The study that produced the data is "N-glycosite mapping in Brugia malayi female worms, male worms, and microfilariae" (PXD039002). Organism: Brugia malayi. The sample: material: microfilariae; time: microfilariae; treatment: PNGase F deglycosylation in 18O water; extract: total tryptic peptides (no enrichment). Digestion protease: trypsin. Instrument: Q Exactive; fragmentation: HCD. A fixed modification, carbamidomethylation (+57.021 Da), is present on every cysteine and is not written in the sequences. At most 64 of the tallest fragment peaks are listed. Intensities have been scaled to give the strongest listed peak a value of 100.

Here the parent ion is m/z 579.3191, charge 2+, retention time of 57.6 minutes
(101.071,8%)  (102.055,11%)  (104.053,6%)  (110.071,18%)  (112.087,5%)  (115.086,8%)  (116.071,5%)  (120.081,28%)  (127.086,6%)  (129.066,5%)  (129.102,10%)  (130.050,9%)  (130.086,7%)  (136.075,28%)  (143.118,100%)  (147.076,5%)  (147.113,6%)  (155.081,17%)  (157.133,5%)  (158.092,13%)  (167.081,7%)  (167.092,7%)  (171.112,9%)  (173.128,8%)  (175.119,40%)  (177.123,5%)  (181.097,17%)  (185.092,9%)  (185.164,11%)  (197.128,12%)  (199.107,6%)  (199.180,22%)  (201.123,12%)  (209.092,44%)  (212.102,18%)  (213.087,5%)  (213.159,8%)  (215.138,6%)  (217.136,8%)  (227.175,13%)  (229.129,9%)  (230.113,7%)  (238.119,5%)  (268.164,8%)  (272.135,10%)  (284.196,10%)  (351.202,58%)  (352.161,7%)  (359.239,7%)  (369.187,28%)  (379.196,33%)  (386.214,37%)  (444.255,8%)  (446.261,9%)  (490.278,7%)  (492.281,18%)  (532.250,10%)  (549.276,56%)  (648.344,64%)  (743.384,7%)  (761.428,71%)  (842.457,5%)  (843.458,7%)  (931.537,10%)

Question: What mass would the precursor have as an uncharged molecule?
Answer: By the relation M = (m/z − 1.00728) × 2, M is 1156.624 Da.

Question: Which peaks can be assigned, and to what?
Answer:
* 102.055 = a1
* 112.087 = imm(R-NH3)
* 127.086 = internal PG-CO
* 136.075 = imm(Y)
* 143.118 = internal GI-CO
* 155.081 = internal PG
* 158.092 = y1-NH3
* 171.112 = internal GI
* 175.119 = y1
* 185.164 = internal LV-CO
* 199.107 = a2
* 199.180 = internal IL-CO
* 209.092 = b2-H2O
* 212.102 = internal PN
* 213.159 = internal LV
* 227.175 = internal IL
* 268.164 = internal PGI
* 272.135 = y2-NH3
* 284.196 = internal GIL
* 369.187 = y3-NH3
* 379.196 = b4-H2O
* 386.214 = y3
* 492.281 = b5-H2O
* 532.250 = y4-NH3
* 549.276 = y4
* 648.344 = y5
* 761.428 = y6
* 931.537 = y8

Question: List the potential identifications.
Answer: EPGILVYPNR
Estimated confidence: confident, 99%

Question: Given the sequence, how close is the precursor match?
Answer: Calculated m/z 579.3193 implies an error of -0.4 ppm.

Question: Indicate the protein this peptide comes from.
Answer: BMA-LST-3, isoform c (Bma-lst-3, A0A1U7F2L8), residues 737 to 746; the same sequence is also encoded elsewhere (other genes: 1).

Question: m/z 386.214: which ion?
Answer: The signal at m/z 386.214 corresponds to y3, namely the last 3 residues (PNR), charge 1+.